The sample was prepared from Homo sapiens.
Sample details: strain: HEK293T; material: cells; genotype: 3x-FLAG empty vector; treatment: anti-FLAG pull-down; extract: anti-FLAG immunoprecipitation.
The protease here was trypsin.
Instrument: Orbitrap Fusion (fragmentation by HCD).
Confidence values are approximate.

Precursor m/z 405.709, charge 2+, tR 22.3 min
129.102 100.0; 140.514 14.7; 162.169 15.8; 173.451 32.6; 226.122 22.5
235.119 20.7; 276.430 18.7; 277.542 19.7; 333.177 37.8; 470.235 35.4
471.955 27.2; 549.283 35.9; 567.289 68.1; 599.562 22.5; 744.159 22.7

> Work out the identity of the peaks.
y1-H2O (129.102), b2-H2O (226.122), internal PH (235.119), y3 (333.177), y4 (470.235), y5-H2O (549.283), y5 (567.289)

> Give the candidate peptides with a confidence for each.
KDPHGEK
Match probability: 95%

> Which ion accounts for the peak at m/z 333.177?
The peak at m/z 333.177 comes from y3, that is, the last 3 residues (GEK), charge 1+.

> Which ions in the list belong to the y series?
y3, y4 and y5.